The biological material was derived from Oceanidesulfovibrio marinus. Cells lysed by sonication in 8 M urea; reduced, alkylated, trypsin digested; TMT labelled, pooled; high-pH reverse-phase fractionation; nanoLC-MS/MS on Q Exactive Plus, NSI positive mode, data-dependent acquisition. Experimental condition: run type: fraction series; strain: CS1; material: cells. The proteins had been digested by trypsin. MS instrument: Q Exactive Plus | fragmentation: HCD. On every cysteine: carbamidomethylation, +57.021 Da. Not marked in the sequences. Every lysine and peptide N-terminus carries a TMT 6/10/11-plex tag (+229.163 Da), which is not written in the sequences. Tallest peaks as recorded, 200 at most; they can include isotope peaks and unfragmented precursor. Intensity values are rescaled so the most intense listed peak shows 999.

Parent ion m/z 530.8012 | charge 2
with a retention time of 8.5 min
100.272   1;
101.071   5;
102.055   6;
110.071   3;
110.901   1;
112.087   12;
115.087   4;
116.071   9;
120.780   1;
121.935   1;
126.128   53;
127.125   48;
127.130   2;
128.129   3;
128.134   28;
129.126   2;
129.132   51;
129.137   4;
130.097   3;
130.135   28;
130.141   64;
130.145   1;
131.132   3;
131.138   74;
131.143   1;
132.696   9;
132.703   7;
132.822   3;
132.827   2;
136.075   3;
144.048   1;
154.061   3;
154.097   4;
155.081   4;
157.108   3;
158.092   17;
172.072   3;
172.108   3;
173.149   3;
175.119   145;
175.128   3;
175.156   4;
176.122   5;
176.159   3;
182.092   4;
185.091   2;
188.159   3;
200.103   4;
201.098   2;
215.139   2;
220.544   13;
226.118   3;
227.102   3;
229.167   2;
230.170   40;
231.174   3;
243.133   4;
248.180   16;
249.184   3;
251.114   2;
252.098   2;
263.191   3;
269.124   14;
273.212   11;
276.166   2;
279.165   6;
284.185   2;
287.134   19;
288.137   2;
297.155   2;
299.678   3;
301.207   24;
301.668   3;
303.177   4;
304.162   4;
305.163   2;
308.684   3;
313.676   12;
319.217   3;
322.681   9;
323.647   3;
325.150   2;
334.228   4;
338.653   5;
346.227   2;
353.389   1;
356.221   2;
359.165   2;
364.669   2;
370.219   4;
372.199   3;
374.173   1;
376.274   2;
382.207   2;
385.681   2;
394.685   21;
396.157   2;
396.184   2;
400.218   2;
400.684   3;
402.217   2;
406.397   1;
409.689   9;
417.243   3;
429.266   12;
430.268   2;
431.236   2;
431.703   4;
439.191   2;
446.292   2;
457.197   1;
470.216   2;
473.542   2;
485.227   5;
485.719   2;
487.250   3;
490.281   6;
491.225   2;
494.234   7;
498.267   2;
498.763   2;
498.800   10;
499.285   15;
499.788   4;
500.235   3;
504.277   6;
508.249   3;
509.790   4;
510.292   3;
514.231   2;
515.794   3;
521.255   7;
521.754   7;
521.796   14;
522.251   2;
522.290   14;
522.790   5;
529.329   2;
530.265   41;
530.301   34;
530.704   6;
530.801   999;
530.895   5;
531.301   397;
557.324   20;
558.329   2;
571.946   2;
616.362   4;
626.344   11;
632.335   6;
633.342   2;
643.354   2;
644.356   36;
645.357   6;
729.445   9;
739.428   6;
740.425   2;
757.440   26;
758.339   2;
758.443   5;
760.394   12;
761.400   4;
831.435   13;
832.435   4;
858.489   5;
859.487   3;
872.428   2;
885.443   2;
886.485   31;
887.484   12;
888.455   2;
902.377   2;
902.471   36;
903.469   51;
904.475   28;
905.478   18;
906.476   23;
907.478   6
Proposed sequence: AQQSIER
Match confidence: near certain
Modifications: only the fixed ones
Monoisotopic mass: 1059.5876 Da
Precursor mass error: +0.3 ppm
Bonds covered: 6 of 6
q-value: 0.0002
From protein: ATP synthase gamma chain (atpG, A0A6P1ZK43)
Location: 35-41
Species: Oceanidesulfovibrio marinus
Fragment ions: 175.119 y1; 304.162 y2; 417.243 y3; 504.277 y4; 632.335 y5; 760.394 y6; 301.207 b1; 429.266 b2; 557.324 b3; 644.356 b4; 757.440 b5; 886.485 b6; 157.108 y1-H2O; 158.092 y1-NH3; 287.134 y2-NH3; 400.218 y3-NH3; 487.250 y4-NH3; 626.344 b4-H2O; 739.428 b5-H2O; 273.212 a1; 616.362 a4; 729.445 a5; 858.489 a6; 521.796 precursor-H2O^2; 522.290 precursor-NH3^2; 530.801 precursor^2; 215.139 int(IE-CO); 243.133 int(IE); 101.071 immonium Q; 102.055 immonium E; 112.087 immonium R-NH3; 230.170 intact tag; 126.128 tag reporter; 127.125 tag reporter; 127.130 tag reporter; 128.129 tag reporter; 128.134 tag reporter; 129.126 tag reporter; 129.132 tag reporter; 129.137 tag reporter; 130.135 tag reporter; 130.141 tag reporter; 130.145 tag reporter; 131.132 tag reporter; 131.138 tag reporter; 131.143 tag reporter; 176.122 y1 M+1; 231.174 intact tag M+1; 288.137 y2-NH3 M+1; 305.163 y2 M+1; 430.268 b2 M+1; 522.790 precursor-NH3^2 M+1; 531.301 precursor^2 M+1; 558.329 b3 M+1; 633.342 y5 M+1; 645.357 b4 M+1; 740.425 b5-H2O M+1; 758.443 b5 M+1; 761.400 y6 M+1; 859.487 a6 M+1; 887.484 b6 M+1